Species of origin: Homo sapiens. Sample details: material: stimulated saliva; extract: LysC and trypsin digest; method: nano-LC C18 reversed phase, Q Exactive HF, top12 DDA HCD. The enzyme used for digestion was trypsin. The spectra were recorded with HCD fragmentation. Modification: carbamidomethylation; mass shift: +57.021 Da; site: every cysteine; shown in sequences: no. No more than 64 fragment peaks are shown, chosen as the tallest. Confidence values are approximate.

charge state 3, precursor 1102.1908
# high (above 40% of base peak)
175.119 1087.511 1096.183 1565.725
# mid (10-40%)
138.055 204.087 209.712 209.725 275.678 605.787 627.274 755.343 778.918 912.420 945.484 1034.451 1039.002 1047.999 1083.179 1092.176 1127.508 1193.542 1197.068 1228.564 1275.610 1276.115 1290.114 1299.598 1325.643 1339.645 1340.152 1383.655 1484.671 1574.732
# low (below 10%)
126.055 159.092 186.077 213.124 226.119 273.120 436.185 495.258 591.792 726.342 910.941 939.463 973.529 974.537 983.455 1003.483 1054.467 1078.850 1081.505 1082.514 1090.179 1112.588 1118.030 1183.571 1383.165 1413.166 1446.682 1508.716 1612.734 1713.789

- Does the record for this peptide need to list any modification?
  Yes, the peptide has cyclisation to pyroglutamate on the N-terminus.

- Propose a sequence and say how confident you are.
  #1 (pyro)-QSQQGSRGQNRPGVQTQGQATGSAWVSSYDR	almost certain, 99%

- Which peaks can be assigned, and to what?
  Imm-W (159.092); y1 (175.119); y2-NH3 (273.120); y3-NH3 (436.185); b11++ (605.787); y5 (627.274); y6 (726.342); b7 (755.343); b17++ (910.941); y7 (912.420); b18++ (939.463); y8 (983.455); b19++ (1003.483); b20++ (1039.002); y20++ (1047.999); b10 (1054.467); parent-H2O+++ (1096.183); b22++ (1118.030); y10 (1127.508); b11-NH3 (1193.542); b24++ (1197.068); y11 (1228.564); y24++ (1275.610); y24++ M+1 (1276.115); b25++ (1290.114); y12 (1299.598); b26++ (1339.645); b26++ M+1 (1340.152); b27++ (1383.165); b27++ M+1 (1383.655); b14-NH3 (1446.682); y14 (1484.671); b30++ (1565.725); b15-NH3 (1574.732); y15 (1612.734); y16 (1713.789)